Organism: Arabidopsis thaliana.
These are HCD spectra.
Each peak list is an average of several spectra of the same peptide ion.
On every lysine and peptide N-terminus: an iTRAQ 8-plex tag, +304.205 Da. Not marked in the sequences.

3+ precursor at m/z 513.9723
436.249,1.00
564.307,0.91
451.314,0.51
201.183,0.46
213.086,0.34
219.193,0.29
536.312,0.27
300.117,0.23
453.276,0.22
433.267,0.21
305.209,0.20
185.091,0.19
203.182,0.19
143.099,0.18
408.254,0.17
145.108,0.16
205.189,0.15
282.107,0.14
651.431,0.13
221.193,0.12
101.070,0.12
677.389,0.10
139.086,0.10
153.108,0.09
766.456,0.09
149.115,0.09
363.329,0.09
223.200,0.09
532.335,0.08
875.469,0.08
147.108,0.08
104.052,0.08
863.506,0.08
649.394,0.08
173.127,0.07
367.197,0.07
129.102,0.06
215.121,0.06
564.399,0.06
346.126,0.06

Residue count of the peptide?
Residue count: 8.

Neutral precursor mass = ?
1538.895 Da, found by subtracting 1.00728 from the m/z and multiplying the difference by 3.

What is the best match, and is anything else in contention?
MQIPDSLK
Match probability: 99%

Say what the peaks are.
101.070 (immonium Q), 104.052 (immonium M), 185.091 (int(PD-CO)), 213.086 (int(PD)), 282.107 (int(PDS-H2O)), 300.117 (int(PDS)), 305.209 (whole tag), 408.254 (a1), 436.249 (b1), 451.314 (y1), 536.312 (a2), 564.307 (b2), 564.399 (y2), 649.394 (a3), 651.431 (y3), 677.389 (b3), 766.456 (y4), 863.506 (y5)

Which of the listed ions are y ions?
y1, y2, y3, y4 and y5.

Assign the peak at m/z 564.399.
m/z: 564.399 | Ion: y2 | Description: the last 2 residues (LK), charge 1+

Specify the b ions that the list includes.
b1, b2 and b3.